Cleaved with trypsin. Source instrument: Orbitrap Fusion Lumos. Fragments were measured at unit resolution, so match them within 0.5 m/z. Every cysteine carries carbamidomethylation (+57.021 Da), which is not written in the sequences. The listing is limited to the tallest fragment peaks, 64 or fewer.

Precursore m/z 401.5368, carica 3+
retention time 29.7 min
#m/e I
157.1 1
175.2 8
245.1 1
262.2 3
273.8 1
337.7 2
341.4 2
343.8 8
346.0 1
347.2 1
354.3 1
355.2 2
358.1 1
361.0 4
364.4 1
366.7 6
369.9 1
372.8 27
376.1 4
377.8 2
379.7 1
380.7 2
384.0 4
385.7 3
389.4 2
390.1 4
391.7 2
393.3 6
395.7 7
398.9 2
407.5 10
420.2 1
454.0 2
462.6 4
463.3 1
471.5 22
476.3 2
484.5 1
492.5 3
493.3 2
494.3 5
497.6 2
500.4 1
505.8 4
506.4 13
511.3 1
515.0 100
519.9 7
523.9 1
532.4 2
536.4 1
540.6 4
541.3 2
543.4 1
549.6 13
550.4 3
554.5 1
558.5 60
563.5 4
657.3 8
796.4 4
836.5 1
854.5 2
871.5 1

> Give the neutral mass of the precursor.
The neutral mass is 1201.589 Da, from (m/z − 1.00728) × 3.

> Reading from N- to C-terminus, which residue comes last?
Arginine, symbol R.

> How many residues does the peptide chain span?
Its length is 10 residues.

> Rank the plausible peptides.
SSSKRYTMSR, 99%

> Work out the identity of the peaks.
393.3  y3+ +MSR
494.3  y4+ +T
657.3  y5+ +Y
407.5  y6++ +R
558.5  y9++ +SSK
372.8  y9+++
390.1  b4+
355.2  b6++ +RY
796.4  y6-NH3+
549.6  y9-H2O++
175.2  y1+ or b2+
343.8  y8+++ or b9+++
471.5  y7++ or b8++
515.0  y8++ or b9++

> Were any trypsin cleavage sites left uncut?
Missed sites: 2, after K4 and R5.

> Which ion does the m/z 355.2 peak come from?
That peak, m/z 355.2, is b6++: the first 6 residues (SSSKRY), charge 2+.

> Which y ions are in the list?
y3, y4, y5, y6 and y9.

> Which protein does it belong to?
Band 4.1-like protein 1 isoform X1 (EPB41L1, A0ABM5G606), residues 424 to 433; the same sequence is also encoded elsewhere (other genes: 1).